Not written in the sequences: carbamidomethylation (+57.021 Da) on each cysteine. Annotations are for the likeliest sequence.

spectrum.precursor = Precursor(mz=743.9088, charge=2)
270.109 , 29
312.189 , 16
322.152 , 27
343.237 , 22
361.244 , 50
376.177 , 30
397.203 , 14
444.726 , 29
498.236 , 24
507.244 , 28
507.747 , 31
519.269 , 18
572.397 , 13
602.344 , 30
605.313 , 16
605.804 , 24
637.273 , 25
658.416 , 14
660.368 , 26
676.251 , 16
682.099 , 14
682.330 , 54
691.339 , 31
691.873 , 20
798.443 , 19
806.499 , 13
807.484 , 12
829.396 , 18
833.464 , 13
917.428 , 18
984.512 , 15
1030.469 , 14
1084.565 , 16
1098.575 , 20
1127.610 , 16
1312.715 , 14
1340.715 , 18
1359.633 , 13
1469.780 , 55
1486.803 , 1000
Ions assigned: 343.237 y3-18; 361.244 y3; 498.236 b8-18^2; 507.244 b8^2; 507.747 b8^2 iso1; 519.269 b4; 605.313 b10-18^2; 605.804 b10-17^2; 658.416 y6; 682.330 b5; 829.396 b6; 1098.575 y9-17; 1340.715 b11; 1486.803 parent
Ranking:
  NRTFYFSPITLK (99%)
PTMs: none; Chemical formula: C71H107N17O18; Mass error: +3.4 ppm; Intensity explained: 71%; Stretches of unproven order: N1-F4, S7-P8, T10-L11

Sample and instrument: Origin (species): Flavobacterium johnsoniae. Experimental condition: medium: CYE medium. Cleavage enzyme: trypsin. Acquired on timsTOF Pro.